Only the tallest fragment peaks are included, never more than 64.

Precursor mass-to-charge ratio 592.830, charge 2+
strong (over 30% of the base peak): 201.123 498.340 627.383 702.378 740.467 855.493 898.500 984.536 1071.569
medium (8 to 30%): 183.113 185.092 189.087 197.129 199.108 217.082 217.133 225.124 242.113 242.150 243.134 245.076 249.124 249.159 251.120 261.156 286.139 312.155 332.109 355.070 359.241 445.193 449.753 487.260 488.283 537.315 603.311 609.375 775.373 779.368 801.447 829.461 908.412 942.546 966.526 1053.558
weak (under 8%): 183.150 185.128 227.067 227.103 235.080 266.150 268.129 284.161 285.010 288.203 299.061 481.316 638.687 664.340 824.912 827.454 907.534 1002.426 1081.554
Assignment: LSEDIEPLLR, almost certain, 99%
Formula: C52H89N13O18
Monoisotopic mass: 1183.6449 Da
Matched intensity: 57%
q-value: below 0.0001
Protein's organism: Chlorobaculum tepidum
Measured neutral mass: 1183.645 Da
Order not shown by the fragments: P7-L8, L9-R10
Interpreted peaks:
mz,ion
183.113,b_2-H2O
189.087,int SE-CO
199.108,int EP-CO
201.123,b_2
217.082,int SE
225.124,int IE-H2O
227.067,int ED-H2O
227.103,int EP
243.134,int IE
245.076,int ED
288.203,y_2
312.155,b_3-H2O
332.109,int SED
445.193,b_4
481.316,y_4-NH3
498.340,y_4
609.375,y_5-H2O
627.383,y_5
740.467,y_6
855.493,y_7
966.526,y_8-H2O
984.536,y_8
1053.558,y_9-H2O
1071.569,y_9

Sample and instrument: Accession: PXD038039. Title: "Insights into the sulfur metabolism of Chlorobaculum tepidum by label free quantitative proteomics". Species of origin: Chlorobaculum tepidum TLS. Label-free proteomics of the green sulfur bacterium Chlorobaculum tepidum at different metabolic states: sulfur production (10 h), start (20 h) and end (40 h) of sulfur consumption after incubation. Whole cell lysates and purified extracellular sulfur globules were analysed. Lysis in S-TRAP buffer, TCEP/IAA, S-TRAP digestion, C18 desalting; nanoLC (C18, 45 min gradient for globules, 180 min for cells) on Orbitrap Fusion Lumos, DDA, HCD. Conditions of this sample: material: whole cell lysate; time: 40 hours post incubation. The sample was digested using trypsin. Fragment ions were generated by HCD.